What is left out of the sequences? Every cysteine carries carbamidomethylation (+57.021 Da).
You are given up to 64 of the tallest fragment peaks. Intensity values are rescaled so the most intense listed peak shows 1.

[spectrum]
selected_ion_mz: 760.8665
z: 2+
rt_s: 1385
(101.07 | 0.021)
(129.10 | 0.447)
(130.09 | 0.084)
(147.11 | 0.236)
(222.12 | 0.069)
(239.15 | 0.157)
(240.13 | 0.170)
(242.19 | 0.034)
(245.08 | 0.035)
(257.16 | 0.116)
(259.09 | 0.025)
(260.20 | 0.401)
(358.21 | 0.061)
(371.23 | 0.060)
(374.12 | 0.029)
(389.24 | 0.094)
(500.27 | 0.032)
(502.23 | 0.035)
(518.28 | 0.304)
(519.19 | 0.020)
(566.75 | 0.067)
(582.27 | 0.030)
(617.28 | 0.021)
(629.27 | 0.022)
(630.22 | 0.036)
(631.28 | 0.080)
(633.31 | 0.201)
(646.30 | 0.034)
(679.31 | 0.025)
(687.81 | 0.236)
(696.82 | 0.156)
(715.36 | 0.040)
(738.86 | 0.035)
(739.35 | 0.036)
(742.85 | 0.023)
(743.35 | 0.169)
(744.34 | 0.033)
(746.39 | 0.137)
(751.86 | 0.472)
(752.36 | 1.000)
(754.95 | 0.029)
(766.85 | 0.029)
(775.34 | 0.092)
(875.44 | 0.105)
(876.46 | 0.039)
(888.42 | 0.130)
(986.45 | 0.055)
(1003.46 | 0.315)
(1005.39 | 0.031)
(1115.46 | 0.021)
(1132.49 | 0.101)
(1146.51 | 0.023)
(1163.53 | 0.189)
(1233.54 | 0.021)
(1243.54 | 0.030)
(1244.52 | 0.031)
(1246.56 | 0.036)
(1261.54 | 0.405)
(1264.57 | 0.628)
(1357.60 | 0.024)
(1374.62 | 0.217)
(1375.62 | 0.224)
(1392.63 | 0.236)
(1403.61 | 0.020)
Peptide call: KQTCQEIDEELK
Probability correct: 99%
PTMs: only the fixed ones | Chemical formula: C62H105N17O25S | Theoretical neutral mass: 1519.7188 Da | Intensity explained: 91% | Cleavages seen: 10 of 11 | Order taken from the database: C4-Q5
Explained peaks: 101.07 Q immonium, 129.10 y1-H2O, 130.09 y1-NH3, 147.11 y1, 239.15 b2-H2O, 240.13 b2-NH3, 242.19 y2-H2O, 245.08 int(DE), 257.16 b2, 259.09 int(EE), 260.20 y2, 358.21 b3, 371.23 y3-H2O, 374.12 int(DEE), 389.24 y3, 500.27 y4-H2O, 502.23 b8++, 518.28 y4, 519.19 int(TCQE), 566.75 b9++, 582.27 y9++, 629.27 b5-NH3, 631.28 b10++, 633.31 y5, 646.30 b5, 687.81 b11++, 696.82 y11++, 746.39 y6, 751.86 precursor-H2O++, 752.36 precursor-NH3++, 775.34 b6, 875.44 y7, 888.42 b7, 1003.46 b8, 1115.46 b9-NH3, 1132.49 b9, 1163.53 y9, 1233.54 a10, 1243.54 b10-H2O, 1244.52 b10-NH3, 1246.56 y10-H2O, 1261.54 b10, 1264.57 y10, 1357.60 b11-NH3, 1374.62 b11, 1375.62 y11-NH3, 1392.63 y11

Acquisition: Recorded for this sample: run type: standard. Fragmented by HCD. Source: synthetic peptides.